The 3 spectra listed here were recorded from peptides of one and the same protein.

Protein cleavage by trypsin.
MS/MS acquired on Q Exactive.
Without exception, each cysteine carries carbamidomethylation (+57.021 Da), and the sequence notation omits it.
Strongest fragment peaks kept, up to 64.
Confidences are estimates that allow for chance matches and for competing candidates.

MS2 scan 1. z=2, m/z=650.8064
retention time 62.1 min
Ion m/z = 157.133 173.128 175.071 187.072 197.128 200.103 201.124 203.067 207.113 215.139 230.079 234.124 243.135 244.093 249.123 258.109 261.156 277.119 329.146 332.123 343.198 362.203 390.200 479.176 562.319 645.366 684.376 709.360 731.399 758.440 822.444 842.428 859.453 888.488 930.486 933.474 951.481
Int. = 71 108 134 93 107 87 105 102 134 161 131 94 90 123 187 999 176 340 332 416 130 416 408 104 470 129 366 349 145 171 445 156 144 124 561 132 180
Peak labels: 175.071: a2+, 203.067: b2+, 261.156: y2+, 332.123: b3-H2O+, 362.203: y3+, 390.200: int FEL, 479.176: b4+, 562.319: y5+, 709.360: y6+, 758.440: y7-CH4SO+, 822.444: y7+, 933.474: y8-H2O+, 951.481: y8+
What it could be:
1. DSFELM(+15.99)TVTNK [99%]

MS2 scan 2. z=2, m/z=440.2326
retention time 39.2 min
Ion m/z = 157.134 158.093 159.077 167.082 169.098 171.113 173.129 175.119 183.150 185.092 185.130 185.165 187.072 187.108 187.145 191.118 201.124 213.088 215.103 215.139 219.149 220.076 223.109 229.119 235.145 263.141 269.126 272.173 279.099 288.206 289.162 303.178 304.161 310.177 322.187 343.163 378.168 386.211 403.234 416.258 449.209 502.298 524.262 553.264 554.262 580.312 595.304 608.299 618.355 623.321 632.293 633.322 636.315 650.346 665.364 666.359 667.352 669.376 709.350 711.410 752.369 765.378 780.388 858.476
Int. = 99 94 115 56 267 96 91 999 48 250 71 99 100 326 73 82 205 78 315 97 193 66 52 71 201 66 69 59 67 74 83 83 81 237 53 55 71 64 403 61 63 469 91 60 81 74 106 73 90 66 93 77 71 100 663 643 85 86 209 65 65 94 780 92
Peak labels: 158.093: y1-NH3+, 175.119: y1+, 187.108: a2+, 201.124: int VE-CO, 215.103: b2+, 229.119: int VE, 235.145: int YV-CO, 263.141: int YV, 279.099: int DY, 304.161: y2+, 378.168: b3+, 386.211: y3-NH3+, 403.234: y3+, 502.298: y4+, 665.364: y5+, 780.388: y6+
What it could be:
1. VDYVVER [99%]

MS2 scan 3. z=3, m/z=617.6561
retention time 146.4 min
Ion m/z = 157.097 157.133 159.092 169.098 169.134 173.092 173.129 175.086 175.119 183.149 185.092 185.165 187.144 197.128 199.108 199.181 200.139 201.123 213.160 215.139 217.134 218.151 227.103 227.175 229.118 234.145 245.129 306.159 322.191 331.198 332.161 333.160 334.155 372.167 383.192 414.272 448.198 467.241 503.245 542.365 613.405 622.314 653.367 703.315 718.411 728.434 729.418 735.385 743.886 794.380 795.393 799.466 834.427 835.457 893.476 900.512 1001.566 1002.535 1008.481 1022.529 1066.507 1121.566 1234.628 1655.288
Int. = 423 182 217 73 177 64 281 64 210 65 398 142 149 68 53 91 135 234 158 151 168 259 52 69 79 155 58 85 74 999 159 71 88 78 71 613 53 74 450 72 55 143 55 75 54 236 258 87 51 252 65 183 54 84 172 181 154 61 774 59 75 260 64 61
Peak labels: 157.097: a2+, 159.092: Imm-W, 185.092: b2+, 200.139: y2-H2O+, 201.123: y2-NH3+, 218.151: y2+, 332.161: b3+, 372.167: int WNA, 414.272: y4+, 448.198: int FWN, 542.365: y5+, 613.405: y6+, 703.315: b6+, 728.434: y7+, 799.466: y8+, 900.512: y9+, 1001.566: y10+
What it could be:
1. SPFWNAFTTADAKPVAK [99%]
Looks chimeric with: YFRPTEVDLLLGDPSK [z=3] - 234.145: y2+, 331.198: y3+, 467.241: b3+, 503.245: y5+, 729.418: y7+, 794.380: b6+, 1008.481: b8+, 1121.566: b9+

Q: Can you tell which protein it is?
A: Uncharacterized protein (THAPSDRAFT_22583, B8C1Y6, Thalassiosira pseudonana).

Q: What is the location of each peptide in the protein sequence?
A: SPFWNAFTTADAKPVAK (50-66), VDYVVER (67-73), DSFELMTVTNK (128-138).

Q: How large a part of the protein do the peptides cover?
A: They cover 35 of 250 residues (14%).